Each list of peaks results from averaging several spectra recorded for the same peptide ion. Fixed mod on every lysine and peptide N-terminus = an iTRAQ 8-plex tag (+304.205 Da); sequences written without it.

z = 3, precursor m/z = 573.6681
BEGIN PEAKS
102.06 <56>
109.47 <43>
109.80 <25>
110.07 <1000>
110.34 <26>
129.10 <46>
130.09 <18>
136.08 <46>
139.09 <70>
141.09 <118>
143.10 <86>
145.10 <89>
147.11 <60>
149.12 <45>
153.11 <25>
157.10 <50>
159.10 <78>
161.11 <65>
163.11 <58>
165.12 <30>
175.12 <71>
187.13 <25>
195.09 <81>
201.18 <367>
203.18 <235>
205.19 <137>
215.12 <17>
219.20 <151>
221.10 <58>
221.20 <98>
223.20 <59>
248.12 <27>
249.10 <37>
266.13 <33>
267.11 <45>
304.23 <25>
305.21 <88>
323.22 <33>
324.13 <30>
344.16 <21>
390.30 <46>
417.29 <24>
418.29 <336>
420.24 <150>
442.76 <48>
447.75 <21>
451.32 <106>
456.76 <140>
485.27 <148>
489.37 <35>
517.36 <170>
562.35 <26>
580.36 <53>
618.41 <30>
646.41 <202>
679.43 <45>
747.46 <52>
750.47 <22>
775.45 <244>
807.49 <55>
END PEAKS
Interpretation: LVEEHGAVEK (near certain)
Mods: only the fixed ones; Chemical formula: C62[13C]14H127N19[15N]2O23; From protein: Small ribosomal subunit protein cS22 (PSRP2, Q8VYM4); Location: 95-104; Species: Arabidopsis thaliana; Stretches of unproven order: none
Fragment matches:
* 110.07 = Imm-H
* 418.29 = b1
* 775.45 = b4
* 646.41 = b3
* 517.36 = b2
* 485.27 = b6 2+
* 456.76 = b5 2+
* 451.32 = y1
* 305.21 = tag ion
* 195.09 = int HG
* 102.06 = Imm-E
* 807.49 = y5
* 580.36 = y2
* 747.46 = a4
* 390.30 = a1
* 267.11 = int EH
* 679.43 = y3
* 249.10 = int EH-H2O
* 489.37 = a2
* 266.13 = int HGA
* 618.41 = a3
* 324.13 = int EHG
* 562.35 = y2-H2O
* 750.47 = y4
* 447.75 = b5-H2O 2+

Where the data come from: Sample species: Arabidopsis thaliana. Precursor fragmentation: HCD.